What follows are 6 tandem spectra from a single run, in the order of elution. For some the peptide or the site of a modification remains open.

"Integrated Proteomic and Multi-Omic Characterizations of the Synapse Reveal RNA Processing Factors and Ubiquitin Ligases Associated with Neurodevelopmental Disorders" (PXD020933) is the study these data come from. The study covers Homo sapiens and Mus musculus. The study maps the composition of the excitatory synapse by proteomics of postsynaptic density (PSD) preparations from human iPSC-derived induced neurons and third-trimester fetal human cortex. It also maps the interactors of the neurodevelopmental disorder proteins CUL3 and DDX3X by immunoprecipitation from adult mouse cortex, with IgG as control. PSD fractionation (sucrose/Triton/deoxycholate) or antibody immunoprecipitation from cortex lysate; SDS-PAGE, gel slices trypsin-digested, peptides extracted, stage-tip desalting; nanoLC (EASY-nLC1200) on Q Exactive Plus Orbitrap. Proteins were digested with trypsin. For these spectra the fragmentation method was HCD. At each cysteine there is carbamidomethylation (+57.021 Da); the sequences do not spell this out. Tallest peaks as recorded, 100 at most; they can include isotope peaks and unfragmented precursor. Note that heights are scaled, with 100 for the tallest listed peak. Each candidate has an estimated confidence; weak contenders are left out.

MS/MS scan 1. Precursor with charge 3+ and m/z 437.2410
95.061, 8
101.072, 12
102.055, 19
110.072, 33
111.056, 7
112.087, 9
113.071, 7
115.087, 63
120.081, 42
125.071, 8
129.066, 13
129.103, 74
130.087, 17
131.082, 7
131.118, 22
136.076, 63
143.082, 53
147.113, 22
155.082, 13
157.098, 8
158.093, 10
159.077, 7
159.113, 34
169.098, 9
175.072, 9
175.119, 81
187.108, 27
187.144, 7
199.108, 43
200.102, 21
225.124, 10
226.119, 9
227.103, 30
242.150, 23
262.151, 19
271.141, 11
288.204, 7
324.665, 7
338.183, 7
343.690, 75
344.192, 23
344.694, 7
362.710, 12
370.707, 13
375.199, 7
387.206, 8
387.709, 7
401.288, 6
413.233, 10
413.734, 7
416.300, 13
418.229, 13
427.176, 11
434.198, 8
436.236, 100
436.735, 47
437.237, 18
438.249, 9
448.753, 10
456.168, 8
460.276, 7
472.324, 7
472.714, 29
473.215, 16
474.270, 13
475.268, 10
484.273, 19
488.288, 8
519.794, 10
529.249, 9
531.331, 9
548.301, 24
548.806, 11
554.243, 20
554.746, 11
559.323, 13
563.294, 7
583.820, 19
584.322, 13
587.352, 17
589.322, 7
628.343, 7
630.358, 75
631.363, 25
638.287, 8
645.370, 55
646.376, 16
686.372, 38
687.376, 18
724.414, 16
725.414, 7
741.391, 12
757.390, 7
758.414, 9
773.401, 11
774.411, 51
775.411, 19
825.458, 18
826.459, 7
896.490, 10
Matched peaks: no assignments
What it could be: no confident match

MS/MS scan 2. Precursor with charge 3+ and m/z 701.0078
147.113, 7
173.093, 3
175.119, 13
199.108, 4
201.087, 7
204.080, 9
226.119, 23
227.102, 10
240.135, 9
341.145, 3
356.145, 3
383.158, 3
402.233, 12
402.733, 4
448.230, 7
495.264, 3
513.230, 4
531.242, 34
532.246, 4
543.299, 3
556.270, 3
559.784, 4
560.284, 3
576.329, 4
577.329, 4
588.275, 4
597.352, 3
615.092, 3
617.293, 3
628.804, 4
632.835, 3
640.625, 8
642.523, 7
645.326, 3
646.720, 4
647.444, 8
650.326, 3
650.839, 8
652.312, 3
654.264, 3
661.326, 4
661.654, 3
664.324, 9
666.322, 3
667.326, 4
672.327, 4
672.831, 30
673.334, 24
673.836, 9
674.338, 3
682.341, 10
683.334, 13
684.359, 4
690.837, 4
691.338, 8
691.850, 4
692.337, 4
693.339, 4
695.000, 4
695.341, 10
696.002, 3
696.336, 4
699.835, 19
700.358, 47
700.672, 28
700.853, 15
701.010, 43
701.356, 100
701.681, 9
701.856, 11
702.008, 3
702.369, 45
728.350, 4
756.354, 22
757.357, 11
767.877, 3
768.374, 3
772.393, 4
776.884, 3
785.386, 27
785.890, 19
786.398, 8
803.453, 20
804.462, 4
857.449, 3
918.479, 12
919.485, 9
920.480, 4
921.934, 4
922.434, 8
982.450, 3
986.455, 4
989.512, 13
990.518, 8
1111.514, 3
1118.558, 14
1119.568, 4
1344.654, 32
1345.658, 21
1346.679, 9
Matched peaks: no assignments
What it could be: no reliable match

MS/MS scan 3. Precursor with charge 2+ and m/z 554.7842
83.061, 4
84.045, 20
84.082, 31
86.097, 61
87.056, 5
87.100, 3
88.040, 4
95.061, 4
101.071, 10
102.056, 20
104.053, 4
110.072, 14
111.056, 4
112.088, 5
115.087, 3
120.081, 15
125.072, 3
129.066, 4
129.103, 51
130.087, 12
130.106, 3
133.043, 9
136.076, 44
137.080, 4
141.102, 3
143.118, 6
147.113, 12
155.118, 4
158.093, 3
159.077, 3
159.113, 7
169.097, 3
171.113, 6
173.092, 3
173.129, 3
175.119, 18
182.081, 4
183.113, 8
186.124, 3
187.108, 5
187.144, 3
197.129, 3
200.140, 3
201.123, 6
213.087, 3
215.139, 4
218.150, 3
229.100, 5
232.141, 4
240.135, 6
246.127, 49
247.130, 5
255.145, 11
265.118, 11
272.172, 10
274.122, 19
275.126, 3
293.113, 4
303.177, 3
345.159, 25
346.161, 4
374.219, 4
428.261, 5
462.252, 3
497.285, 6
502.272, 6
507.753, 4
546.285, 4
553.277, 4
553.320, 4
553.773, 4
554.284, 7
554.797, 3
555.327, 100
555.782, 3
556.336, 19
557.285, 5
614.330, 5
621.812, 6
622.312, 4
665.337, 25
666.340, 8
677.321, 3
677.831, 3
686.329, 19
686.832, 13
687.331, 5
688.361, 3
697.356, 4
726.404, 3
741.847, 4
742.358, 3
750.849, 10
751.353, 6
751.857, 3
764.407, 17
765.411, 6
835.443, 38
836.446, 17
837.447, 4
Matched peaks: no assignments
What it could be: no confident match

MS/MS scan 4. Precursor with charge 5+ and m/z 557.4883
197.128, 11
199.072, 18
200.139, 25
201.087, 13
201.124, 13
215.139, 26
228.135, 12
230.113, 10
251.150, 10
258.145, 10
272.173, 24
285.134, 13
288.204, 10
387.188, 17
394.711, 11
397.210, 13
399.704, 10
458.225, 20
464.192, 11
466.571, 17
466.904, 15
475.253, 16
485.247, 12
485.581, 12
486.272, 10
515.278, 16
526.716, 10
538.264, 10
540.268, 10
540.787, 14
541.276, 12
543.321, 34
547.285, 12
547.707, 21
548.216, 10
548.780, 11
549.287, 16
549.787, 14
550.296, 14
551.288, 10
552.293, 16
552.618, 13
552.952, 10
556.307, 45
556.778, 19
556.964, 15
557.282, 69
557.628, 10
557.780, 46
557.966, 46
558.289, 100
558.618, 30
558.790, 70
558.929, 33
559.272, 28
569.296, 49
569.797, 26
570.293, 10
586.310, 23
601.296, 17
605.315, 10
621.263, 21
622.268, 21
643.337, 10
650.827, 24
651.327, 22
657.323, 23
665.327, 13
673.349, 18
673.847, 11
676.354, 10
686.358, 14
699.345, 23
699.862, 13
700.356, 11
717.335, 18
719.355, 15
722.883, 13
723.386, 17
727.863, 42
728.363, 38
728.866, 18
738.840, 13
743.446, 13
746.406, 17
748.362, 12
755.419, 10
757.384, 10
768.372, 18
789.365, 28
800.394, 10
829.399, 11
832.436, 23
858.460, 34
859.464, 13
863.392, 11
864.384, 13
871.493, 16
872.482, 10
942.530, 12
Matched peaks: no assignments
What it could be: no peptide assigned

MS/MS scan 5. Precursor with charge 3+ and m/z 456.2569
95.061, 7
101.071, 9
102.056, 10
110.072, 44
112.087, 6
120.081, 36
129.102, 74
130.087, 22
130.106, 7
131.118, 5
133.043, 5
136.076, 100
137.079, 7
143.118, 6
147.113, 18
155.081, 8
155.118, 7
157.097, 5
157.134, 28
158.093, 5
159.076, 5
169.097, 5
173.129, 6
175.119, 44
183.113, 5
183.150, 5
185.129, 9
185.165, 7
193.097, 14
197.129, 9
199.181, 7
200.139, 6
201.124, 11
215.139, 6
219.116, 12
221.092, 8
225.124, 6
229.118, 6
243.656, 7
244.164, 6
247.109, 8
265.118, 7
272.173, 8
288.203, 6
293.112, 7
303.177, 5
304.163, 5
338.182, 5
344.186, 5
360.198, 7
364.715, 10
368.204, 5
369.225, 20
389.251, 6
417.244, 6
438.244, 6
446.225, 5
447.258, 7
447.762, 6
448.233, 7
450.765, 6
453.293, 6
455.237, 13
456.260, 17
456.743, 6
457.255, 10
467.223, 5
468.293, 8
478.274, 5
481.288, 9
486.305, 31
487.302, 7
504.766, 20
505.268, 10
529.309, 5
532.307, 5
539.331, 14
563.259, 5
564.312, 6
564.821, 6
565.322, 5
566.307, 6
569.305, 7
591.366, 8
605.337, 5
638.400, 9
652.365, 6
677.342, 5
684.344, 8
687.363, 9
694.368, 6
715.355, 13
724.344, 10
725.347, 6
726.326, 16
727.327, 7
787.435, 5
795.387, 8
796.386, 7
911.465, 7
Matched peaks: 175.119 y_1 +R | 272.173 y_2 +P | 369.225 y_3 +P | 468.293 y_4 +V | 303.177 y_5++ +H | 481.288 y_8++ +KDI | 293.112 b_2 +YE | 158.093 y_1-NH3 | 529.309 y_9-NH3++ | 265.118 a_2 | 102.056 imm(E) | 110.072 imm(H) | 112.087 imm(R-NH3) | 136.076 imm(Y) | 137.079 imm(Y) isotope
What it could be:
1) YEIKDIHVPPR	65%

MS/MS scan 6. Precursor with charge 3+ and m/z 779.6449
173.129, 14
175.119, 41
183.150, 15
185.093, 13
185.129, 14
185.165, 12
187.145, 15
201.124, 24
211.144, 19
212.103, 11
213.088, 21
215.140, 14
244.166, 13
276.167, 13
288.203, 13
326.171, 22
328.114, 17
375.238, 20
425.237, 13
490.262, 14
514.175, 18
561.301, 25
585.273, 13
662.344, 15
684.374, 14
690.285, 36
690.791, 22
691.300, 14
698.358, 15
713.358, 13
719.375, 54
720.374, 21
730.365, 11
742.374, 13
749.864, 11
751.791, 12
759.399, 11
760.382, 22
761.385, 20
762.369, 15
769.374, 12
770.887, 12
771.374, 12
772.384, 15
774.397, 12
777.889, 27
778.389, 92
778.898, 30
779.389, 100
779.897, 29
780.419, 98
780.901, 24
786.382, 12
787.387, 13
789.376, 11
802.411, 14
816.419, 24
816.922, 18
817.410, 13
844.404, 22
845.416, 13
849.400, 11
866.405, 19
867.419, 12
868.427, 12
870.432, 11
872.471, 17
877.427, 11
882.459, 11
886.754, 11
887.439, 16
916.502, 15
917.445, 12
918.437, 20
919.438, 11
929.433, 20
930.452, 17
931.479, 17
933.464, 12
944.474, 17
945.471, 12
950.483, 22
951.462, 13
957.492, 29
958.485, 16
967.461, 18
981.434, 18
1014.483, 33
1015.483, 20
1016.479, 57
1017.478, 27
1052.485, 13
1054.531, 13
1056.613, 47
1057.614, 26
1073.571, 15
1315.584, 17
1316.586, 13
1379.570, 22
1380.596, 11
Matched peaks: no assignments
What it could be: unidentified